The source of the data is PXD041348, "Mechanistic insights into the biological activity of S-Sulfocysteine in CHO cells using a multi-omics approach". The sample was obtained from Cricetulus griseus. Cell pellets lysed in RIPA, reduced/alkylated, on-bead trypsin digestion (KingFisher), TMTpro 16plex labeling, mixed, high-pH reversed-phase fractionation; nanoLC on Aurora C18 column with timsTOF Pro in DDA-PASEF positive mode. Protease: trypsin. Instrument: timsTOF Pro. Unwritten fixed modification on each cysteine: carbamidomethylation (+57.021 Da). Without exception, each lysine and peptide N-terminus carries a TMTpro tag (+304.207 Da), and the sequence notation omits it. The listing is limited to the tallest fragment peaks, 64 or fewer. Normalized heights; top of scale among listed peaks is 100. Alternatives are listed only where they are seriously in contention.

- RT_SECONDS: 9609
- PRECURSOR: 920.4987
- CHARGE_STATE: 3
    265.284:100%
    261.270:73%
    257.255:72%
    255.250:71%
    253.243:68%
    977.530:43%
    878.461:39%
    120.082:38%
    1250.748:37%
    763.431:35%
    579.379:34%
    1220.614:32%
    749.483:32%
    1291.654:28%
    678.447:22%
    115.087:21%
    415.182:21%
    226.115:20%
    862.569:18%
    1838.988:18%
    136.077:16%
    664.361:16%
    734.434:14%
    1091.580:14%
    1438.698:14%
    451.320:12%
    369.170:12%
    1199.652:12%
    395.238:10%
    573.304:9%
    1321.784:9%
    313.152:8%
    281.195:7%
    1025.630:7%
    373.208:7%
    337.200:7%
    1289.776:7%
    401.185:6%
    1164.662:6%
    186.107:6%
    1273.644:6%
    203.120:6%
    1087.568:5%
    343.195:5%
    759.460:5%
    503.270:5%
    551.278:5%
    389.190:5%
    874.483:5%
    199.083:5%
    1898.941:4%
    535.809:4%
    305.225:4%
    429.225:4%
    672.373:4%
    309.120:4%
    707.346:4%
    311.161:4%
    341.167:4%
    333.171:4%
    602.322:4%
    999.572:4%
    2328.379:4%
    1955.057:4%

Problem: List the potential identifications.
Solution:
#1 MDLVDVNEAFAPQYLAVQK	very strong, 99%

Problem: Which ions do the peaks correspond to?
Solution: 451.320: y1; 579.379: y2; 678.447: y3; 749.483: y4; 862.569: y5; 1025.630: y6; 1250.748: y8; 1321.784: y9; 551.278: b2; 664.361: b3; 763.431: b4; 878.461: b5; 977.530: b6; 1091.580: b7; 1220.614: b8; 1291.654: b9; 1273.644: b9-H2O; 573.304: int PQYLA; 672.373: int PQYLAV; 120.082: immonium F; 136.077: immonium Y

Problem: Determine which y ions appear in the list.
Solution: y1, y2, y3, y4, y5, y6, y8 and y9.